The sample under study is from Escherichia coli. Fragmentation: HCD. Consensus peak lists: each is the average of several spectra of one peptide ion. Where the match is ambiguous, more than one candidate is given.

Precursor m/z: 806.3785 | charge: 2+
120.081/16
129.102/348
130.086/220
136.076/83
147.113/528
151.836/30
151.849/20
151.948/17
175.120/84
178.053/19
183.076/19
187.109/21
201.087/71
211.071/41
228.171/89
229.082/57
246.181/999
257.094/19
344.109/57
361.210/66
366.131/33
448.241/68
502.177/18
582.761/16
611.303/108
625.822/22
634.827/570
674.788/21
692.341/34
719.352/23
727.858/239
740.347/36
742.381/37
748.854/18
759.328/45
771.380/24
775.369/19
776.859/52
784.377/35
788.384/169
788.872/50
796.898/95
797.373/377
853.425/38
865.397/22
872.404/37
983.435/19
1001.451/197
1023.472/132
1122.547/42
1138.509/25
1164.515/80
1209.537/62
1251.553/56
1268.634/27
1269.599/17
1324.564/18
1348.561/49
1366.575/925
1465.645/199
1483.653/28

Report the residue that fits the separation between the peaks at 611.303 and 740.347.
The spacing of 129.044 matches glutamate (E), whose residue mass is 129.043.

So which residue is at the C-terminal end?
The residue is lysine (K).

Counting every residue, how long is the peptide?
14 residues in total.

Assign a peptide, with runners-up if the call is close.
- [+42.0106]-DADGTTRLEYSDVK - 99%

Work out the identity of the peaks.
129.102 = y1-18; 130.086 = y1-17; 136.076 = imm Y; 147.113 = y1; 201.087 = a2; 211.071 = b2-18; 228.171 = y2-18; 229.082 = b2; 246.181 = y2; 344.109 = b3; 361.210 = y3; 366.131 = YSD internal; 448.241 = y4; 502.177 = b5; 582.761 = b10^2; 611.303 = y5; 625.822 = y11-18^2; 634.827 = y11^2; 674.788 = b12-18^2; 692.341 = y12^2; 719.352 = y13-17^2; 727.858 = y13^2; 740.347 = y6; 759.328 = b7; 797.373 = precursor-18^2; 853.425 = y7; 872.404 = b8; 983.435 = b9-18; 1001.451 = b9; 1164.515 = b10; 1251.553 = b11; 1348.561 = b12-18; 1366.575 = b12; 1465.645 = b13

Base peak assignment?
m/z 246.181 corresponds to y2, i.e. the last 2 residues (VK), charge 1+.

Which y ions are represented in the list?
y1, y2, y3, y4, y5, y6, y7, y11, y12 and y13.

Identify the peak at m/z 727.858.
The signal at m/z 727.858 corresponds to y13^2, namely the last 13 residues (ADGTTRLEYSDVK), charge 2+.

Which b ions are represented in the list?
b2, b3, b5, b7, b8, b9, b10, b11, b12 and b13.